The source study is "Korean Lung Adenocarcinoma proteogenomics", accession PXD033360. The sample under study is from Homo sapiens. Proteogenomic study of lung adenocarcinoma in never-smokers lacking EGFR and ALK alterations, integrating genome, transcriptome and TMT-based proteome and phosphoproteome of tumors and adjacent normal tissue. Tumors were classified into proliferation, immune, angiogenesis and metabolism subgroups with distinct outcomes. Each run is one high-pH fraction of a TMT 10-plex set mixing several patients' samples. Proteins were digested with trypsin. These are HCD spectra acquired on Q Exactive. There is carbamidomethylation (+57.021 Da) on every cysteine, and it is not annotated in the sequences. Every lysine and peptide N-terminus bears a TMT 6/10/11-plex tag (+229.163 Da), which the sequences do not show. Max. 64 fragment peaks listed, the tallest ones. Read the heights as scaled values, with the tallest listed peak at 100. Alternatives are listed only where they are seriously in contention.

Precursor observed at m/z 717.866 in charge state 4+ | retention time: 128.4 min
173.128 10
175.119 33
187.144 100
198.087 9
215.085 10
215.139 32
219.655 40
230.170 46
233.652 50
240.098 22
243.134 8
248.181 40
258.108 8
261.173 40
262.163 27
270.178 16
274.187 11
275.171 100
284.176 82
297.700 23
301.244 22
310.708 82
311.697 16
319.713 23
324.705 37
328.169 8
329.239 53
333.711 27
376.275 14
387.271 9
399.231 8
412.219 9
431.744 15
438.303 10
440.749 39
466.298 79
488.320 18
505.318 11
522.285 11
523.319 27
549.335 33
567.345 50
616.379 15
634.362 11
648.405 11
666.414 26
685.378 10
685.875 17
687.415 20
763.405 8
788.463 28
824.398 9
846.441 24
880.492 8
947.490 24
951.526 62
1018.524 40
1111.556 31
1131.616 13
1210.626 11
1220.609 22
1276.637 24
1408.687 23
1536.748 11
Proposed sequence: VHTVMTLEQQDM(ox)VCYTAQTLVR (0.85)
Modified residues: oxidation on M12; Calculated monoisotopic mass: 2867.4183 Da; Matched intensity: 64%; Cleavages seen: 15 of 21; Organism: Homo sapiens; Precursor neutral mass: 2867.435 Da; Order not shown by the fragments: T6-M12
Peak identities:
173.128 10 unassigned
175.119 33 y1
187.144 100 TL-CO internal
198.087 9 unassigned
215.085 10 unassigned
215.139 32 TL internal
219.655 40 unassigned
230.170 46 cleaved tag
233.652 50 b2^2
240.098 22 EQ-H2O internal
243.134 8 LE internal
248.181 40 unassigned
258.108 8 EQ internal
261.173 40 unassigned
262.163 27 unassigned
270.178 16 unassigned
274.187 11 y2
275.171 100 b3-H2O^2
284.176 82 b3^2
297.700 23 unassigned
301.244 22 a1
310.708 82 unassigned
311.697 16 unassigned
319.713 23 unassigned
324.705 37 b4-H2O^2
328.169 8 unassigned
329.239 53 b1
333.711 27 b4^2
376.275 14 unassigned
387.271 9 y3
399.231 8 b5^2
412.219 9 unassigned
431.744 15 unassigned
438.303 10 a2
440.749 39 b6-H2O^2
466.298 79 b2
488.320 18 y4
505.318 11 unassigned
522.285 11 unassigned
523.319 27 unassigned
549.335 33 b3-H2O
567.345 50 b3
616.379 15 y5
634.362 11 unassigned
648.405 11 b4-H2O
666.414 26 b4
685.378 10 unassigned
685.875 17 unassigned
687.415 20 y6
763.405 8 unassigned
788.463 28 y7
824.398 9 unassigned
846.441 24 unassigned
880.492 8 b6-H2O
947.490 24 unassigned
951.526 62 y8
1018.524 40 unassigned
1111.556 31 y9
1131.616 13 unassigned
1210.626 11 y10
1220.609 22 unassigned
1276.637 24 unassigned
1408.687 23 y12-CH4SO
1536.748 11 y13-CH4SO